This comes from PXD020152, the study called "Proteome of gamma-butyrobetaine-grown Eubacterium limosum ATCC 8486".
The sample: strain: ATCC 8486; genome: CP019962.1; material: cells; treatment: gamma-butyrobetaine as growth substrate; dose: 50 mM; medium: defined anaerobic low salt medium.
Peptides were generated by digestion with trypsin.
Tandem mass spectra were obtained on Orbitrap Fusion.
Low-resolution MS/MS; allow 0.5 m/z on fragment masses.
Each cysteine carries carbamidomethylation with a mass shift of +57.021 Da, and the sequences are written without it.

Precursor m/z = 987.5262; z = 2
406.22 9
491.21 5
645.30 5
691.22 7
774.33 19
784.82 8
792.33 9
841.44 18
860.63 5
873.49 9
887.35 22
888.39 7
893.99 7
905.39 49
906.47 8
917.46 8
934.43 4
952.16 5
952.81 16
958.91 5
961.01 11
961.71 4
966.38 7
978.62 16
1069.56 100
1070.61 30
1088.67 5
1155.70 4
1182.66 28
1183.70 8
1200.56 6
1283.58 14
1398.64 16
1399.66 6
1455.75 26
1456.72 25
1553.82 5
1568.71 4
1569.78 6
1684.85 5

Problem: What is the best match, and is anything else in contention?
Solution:
  YEIIGDTLPVVELELDR (very high, 99%)

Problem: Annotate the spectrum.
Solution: y9 (1069.56) | b8 (905.39) | y9 13C (1070.61) | y10 (1182.66) | y13 (1455.75) | y13 13C (1456.72) | b8-H2O (887.35) | y6 or b7-H2O (774.33) | y15(2+) (841.44) | p-H2O(2+) (978.62) | y12 (1398.64) | y11 (1283.58) | y7 (873.49) | b7 (792.33) | b3 (406.22) | y14(2+) (784.82) | b8 13C (906.47) | y10 13C (1183.70) | b6 (691.22) | y12 13C (1399.66) | b11 (1200.56) | b15 (1684.85) | y5 (645.30) | a4 (491.21) | b14-H2O (1553.82) | y14 (1568.71)

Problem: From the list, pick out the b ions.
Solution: b3, b6, b7, b8, b11 and b15.

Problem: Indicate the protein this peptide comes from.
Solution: TIGR00266 family protein (B2M23_05970, A0AAC9QSW6), residues 3 to 19.

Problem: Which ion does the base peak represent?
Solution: m/z 1069.56 is assigned as y9, that is, the last 9 residues (PVVELELDR), charge 1+.